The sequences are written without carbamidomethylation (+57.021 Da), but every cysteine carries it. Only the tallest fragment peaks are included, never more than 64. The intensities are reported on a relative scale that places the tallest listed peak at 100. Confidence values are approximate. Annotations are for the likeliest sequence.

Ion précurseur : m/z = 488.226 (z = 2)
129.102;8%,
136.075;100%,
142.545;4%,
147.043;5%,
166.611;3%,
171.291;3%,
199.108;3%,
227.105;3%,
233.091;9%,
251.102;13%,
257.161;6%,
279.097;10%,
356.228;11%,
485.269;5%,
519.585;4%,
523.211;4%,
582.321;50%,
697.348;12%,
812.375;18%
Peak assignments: none made
Ranked matches: no confident match
Neutral mass: 974.437 Da

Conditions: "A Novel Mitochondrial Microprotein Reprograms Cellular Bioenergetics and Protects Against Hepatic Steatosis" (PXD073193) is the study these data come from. Species sampled: Homo sapiens. The study looks for proteins that interact with MNP33, a newly found 28-amino-acid mitochondrial microprotein that protects against hepatic steatosis. Proteins were immunoprecipitated from human cells, run on a gel, and excised bands were analysed by LC-MS/MS in duplicate experiments. The sample: extract: immunoprecipitate, in-gel tryptic digest. The digest was prepared with trypsin. Mass spectrometer: Orbitrap Exploris 480. Fragmentation method: HCD.